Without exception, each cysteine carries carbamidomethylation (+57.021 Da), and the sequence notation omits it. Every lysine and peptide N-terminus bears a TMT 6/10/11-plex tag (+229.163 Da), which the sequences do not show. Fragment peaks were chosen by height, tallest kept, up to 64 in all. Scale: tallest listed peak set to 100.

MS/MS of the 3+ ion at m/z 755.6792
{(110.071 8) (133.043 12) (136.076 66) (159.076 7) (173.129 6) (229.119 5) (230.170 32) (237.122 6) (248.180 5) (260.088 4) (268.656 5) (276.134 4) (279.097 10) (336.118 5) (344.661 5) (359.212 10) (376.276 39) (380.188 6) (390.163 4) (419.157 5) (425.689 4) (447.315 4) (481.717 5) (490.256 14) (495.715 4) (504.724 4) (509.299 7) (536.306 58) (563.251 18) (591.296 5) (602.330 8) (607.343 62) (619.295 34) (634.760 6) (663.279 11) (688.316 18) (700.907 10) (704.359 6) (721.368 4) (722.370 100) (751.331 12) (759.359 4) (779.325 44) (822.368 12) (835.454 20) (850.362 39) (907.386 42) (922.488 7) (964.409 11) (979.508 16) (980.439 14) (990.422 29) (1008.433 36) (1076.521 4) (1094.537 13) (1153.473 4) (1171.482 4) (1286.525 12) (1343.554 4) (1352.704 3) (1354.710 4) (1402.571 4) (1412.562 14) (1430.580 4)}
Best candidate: EMECAGTYDGSIDACK (confidence 99%)
PTMs: only the fixed ones | Formula: C87[13C]8H151N21[15N]2O34S3 | Precursor error: -0.3 ppm | Protein's organism: Homo sapiens | Precursor neutral mass: 2264.016 Da
Interpreted peaks: [(133.043, "C(cam) immonium"), (136.076, "Y immonium"), (159.076, "internal-GT"), (229.119, "internal-ID"), (230.170, "tag ion"), (260.088, "internal-DGS"), (268.656, "y2++"), (279.097, "internal-YD"), (336.118, "internal-YDG"), (359.212, "b1"), (376.276, "y1"), (490.256, "b2"), (536.306, "y2"), (591.296, "a3"), (607.343, "y3"), (619.295, "b3"), (704.359, "y4-H2O"), (722.370, "y4"), (751.331, "a4"), (779.325, "b4"), (822.368, "a5"), (835.454, "y5"), (850.362, "b5"), (907.386, "b6"), (922.488, "y6"), (979.508, "y7"), (980.439, "a7"), (990.422, "b7-H2O"), (1008.433, "b7"), (1076.521, "y8-H2O"), (1094.537, "y8"), (1286.525, "b9"), (1343.554, "b10"), (1412.562, "b11-H2O"), (1430.580, "b11")]

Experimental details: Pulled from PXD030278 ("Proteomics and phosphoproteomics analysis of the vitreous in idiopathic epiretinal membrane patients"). This one is from Homo sapiens. The sample: material: vitreous humor. Digest: trypsin. How were the spectra acquired? On Orbitrap Exploris 480, using HCD.